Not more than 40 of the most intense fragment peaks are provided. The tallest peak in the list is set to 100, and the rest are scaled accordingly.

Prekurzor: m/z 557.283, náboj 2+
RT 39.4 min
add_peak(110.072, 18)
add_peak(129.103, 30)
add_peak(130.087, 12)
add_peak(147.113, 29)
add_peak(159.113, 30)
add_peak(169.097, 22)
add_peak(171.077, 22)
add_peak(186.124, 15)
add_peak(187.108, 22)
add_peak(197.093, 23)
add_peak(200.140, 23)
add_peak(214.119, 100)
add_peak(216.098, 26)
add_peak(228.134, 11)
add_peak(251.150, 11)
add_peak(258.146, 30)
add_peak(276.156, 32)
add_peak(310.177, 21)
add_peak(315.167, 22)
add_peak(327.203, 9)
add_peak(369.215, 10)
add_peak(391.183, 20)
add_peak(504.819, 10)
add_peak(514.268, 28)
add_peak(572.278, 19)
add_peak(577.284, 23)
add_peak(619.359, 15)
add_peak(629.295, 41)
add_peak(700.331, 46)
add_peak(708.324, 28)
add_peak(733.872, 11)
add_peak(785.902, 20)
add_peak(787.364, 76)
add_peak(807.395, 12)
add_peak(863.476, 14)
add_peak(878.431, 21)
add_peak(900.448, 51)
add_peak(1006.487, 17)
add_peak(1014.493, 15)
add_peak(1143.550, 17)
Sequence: VNLSAN[Deamidated]GFYK
Certainty: almost certain
Not ruled out: none
Elemental formula: C51H76N12O16
Bond coverage: 8 of 9
Protein: Xanthine dehydrogenase/oxidase (xdh, E7F022)
Protein positions: 1147-1156
Precursor neutral mass: 1112.551 Da
Residues the ladder does not order: G7-F8
Assignments: 214.119 b2, 787.364 y7, 900.448 y8, 700.331 y6, 629.295 y5, 129.103 y1-H2O, 147.113 y1, 514.268 y4, 200.140 int(NL-CO), 197.093 b2-NH3, 315.167 int(NLS), 310.177 y2, 186.124 a2, 1014.493 y9, 130.087 y1-NH3, 228.134 int(NL), 327.203 b3

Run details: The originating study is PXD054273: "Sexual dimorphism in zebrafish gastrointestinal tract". Biological source: Danio rerio. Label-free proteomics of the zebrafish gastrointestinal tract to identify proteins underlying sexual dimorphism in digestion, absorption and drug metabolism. Cleavage enzyme: trypsin. Instrument: Q Exactive HF, HCD.